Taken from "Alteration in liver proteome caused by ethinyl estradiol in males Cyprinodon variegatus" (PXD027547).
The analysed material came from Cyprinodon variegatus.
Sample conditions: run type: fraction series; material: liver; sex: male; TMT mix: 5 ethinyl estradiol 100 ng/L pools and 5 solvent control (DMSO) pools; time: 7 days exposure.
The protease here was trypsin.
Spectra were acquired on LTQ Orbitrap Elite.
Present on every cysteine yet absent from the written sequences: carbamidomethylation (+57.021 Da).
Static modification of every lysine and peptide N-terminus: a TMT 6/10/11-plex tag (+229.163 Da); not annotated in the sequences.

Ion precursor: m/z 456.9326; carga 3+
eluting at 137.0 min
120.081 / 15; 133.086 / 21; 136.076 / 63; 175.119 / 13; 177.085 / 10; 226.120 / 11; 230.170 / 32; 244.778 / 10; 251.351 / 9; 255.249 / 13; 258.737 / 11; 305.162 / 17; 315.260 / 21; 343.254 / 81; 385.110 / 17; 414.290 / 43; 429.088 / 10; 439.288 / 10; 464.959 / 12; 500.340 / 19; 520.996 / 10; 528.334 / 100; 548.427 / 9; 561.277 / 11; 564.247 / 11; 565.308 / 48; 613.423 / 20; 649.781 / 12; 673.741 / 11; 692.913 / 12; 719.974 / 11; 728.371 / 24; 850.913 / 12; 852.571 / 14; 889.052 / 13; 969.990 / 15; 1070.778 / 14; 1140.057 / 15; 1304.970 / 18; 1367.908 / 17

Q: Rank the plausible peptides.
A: LANIYGSVFR
Estimated confidence: 99%
Close rivals: -

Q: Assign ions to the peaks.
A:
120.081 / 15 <imm(F)>; 133.086 / 21 <unassigned>; 136.076 / 63 <imm(Y)>; 175.119 / 13 <y(1)+>; 177.085 / 10 <unassigned>; 226.120 / 11 <unassigned>; 230.170 / 32 <intact tag>; 244.778 / 10 <unassigned>; 251.351 / 9 <unassigned>; 255.249 / 13 <unassigned>; 258.737 / 11 <unassigned>; 305.162 / 17 <y(2)-NH3+>; 315.260 / 21 <a(1)+>; 343.254 / 81 <b(1)+>; 385.110 / 17 <unassigned>; 414.290 / 43 <b(2)+>; 429.088 / 10 <unassigned>; 439.288 / 10 <unassigned>; 464.959 / 12 <unassigned>; 500.340 / 19 <a(3)+>; 520.996 / 10 <unassigned>; 528.334 / 100 <b(3)+>; 548.427 / 9 <unassigned>; 561.277 / 11 <unassigned>; 564.247 / 11 <unassigned>; 565.308 / 48 <y(5)+>; 613.423 / 20 <unassigned>; 649.781 / 12 <unassigned>; 673.741 / 11 <unassigned>; 692.913 / 12 <unassigned>; 719.974 / 11 <unassigned>; 728.371 / 24 <y(6)+>; 850.913 / 12 <unassigned>; 852.571 / 14 <unassigned>; 889.052 / 13 <unassigned>; 969.990 / 15 <unassigned>; 1070.778 / 14 <unassigned>; 1140.057 / 15 <unassigned>; 1304.970 / 18 <unassigned>; 1367.908 / 17 <unassigned>